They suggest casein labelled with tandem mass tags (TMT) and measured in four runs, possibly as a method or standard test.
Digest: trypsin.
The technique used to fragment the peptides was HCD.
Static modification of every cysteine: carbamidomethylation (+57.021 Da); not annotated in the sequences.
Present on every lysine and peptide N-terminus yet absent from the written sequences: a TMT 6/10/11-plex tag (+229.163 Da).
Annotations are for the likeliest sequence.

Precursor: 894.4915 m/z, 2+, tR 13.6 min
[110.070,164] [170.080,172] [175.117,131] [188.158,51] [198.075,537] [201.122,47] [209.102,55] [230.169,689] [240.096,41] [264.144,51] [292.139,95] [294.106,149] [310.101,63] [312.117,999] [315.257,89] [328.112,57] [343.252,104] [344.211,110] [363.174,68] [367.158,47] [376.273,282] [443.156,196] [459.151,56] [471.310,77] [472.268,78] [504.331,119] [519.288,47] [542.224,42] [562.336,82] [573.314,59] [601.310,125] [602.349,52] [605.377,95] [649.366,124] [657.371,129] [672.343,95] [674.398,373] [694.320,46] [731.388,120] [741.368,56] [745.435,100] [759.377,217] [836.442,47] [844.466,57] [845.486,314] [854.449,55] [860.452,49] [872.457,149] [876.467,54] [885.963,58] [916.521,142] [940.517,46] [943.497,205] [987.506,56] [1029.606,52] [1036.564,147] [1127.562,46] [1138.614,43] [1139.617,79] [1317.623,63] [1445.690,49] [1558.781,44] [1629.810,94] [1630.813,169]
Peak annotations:
376.273 → y1 +K
562.336 → y3 +GE
649.366 → y4 +S
845.486 → y6 +PV
916.521 → y7 +A
1029.606 → y8 +I
344.211 → b1 +N
472.268 → b2 +Q
601.310 → b3 +E
672.343 → b4 +A
759.377 → b5 +S
872.457 → b6 +I
943.497 → b7 +A
1139.617 → b9 +PV
741.368 → b5-H2O
854.449 → b6-H2O
573.314 → a3
731.388 → a5
844.466 → a6
230.169 → cleaved tag
Possible sequences:
- NQEASIAPVSGEK [confident, 99%]
Chemical formula: C71[13C]8H132N18[15N]2O26 | Calculated mass: 1786.9831 Da | Explained intensity: 37% | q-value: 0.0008 | Precursor neutral mass: 1786.968 Da | Residues the ladder does not order: P8-V9, G11-E12